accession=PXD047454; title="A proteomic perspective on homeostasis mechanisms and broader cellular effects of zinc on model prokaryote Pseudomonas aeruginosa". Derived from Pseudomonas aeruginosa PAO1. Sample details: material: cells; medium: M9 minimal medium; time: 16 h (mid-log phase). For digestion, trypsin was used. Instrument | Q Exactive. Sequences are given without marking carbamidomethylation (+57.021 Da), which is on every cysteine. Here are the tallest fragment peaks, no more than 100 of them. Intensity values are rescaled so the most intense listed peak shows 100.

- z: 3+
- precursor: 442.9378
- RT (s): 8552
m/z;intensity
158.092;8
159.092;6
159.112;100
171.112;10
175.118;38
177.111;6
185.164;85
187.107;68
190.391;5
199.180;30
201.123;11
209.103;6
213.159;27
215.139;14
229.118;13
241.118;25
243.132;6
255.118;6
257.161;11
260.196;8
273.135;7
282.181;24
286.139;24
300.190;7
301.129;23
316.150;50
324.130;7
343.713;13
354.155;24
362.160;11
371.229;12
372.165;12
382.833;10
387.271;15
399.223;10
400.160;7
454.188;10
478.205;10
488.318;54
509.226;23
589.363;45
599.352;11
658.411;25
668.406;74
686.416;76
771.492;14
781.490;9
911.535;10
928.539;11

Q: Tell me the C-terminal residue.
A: Arginine [R].

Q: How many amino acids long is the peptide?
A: Number of residues: 12.

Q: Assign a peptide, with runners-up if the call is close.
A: VISVELPTTIVR
How sure: 99%
Other possibilities: none in contention

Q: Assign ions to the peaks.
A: [(159.112, "internal SV-CO"), (185.164, "a2"), (686.416, "y6"), (668.406, "y6-H2O"), (187.107, "internal SV"), (488.318, "y4"), (316.150, "internal SVE"), (589.363, "y5"), (175.118, "y1"), (213.159, "b2"), (282.181, "b3-H2O"), (387.271, "y3"), (215.139, "internal TI"), (343.713, "y6^2"), (229.118, "internal VE"), (928.539, "y8"), (201.123, "internal IS"), (257.161, "y2-NH3"), (781.490, "y7-H2O"), (158.092, "y1-NH3"), (300.190, "b3"), (243.132, "internal EL")]

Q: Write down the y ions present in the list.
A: y1, y3, y4, y5, y6 and y8.

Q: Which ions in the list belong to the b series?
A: b2 and b3.

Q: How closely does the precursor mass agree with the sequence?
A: theoretical_mz=442.9379; error=-0.2 ppm.

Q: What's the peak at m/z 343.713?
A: Identity of m/z 343.713: y6^2 - the last 6 residues (PTTIVR), charge 2+.